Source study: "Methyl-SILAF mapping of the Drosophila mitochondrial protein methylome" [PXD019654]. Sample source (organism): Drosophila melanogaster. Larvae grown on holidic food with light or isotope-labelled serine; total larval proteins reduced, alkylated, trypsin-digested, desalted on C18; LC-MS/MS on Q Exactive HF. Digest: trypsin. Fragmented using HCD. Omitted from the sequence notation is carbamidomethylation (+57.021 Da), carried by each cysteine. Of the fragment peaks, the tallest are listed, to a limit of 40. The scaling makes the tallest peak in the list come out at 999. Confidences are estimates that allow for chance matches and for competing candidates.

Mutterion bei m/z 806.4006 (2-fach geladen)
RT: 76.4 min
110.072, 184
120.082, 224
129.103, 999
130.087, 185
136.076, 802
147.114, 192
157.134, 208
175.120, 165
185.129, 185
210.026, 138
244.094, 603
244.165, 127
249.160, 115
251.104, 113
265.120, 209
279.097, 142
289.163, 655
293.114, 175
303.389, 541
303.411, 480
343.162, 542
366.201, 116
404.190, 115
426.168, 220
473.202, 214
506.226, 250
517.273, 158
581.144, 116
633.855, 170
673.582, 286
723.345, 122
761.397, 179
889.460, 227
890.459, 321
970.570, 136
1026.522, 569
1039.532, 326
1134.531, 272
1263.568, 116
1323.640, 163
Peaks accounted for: 175.120 y1 +R | 289.163 y3 +GG | 404.190 y4 +D | 517.273 y5 +I | 761.397 y7 +MI | 889.460 y8 +Q | 1026.522 y9 +H | 473.202 b4 | 723.345 b6 +IH | 1323.640 b11 | 343.162 NDI internal | 110.072 imm(H)
Rank 1: KDNDIHQMIIDGGR (very strong)
Modified residues: none
Elemental formula: C66H110N22O23S
Calculated monoisotopic mass: 1610.7835 Da
Intensity explained: 30%
Backbone bonds with an ion: 8 of 13
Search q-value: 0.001
Neutral mass: 1610.787 Da